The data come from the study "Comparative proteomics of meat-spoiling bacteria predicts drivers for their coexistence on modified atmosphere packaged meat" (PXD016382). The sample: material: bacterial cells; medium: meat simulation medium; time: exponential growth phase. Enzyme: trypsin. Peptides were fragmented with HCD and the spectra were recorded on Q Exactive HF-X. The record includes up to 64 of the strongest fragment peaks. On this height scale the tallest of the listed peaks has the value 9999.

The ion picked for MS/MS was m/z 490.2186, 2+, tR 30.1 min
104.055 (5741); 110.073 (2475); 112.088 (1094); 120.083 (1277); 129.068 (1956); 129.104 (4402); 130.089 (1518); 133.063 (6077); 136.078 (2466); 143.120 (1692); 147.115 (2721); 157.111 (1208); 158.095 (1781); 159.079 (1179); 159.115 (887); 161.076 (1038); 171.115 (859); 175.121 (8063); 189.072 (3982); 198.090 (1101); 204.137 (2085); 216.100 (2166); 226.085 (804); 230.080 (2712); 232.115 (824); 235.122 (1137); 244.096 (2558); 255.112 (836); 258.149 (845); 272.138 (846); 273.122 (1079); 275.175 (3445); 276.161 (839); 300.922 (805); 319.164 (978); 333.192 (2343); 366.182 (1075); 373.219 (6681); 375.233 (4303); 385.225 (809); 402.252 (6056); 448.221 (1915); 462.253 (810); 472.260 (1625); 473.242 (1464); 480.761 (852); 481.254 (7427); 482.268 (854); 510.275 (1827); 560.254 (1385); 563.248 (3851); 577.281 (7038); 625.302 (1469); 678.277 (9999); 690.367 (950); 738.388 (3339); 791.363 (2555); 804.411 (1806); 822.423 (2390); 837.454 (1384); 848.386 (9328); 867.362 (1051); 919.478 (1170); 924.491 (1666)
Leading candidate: MGIDDDSAR
Assignment confidence: 99%
Competing matches: none close
Modified residues: none; Intensity explained: 35%; Backbone bonds with an ion: 7 of 8; Specificity: one end was not made by the enzyme; Stretches of unproven order: S7-A8
Fragment ions:
* 678.277 = y6
* 848.386 = y8
* 175.121 = y1
* 104.055 = imm. M
* 189.072 = b2
* 563.248 = y5
* 791.363 = y7
* 333.192 = y3
* 216.100 = y4-17(2+)
* 448.221 = y4
* 158.095 = y1-17
* 157.111 = y1-18
* 112.088 = imm. R-17
* 273.122 = y5-18(2+)
* 161.076 = a2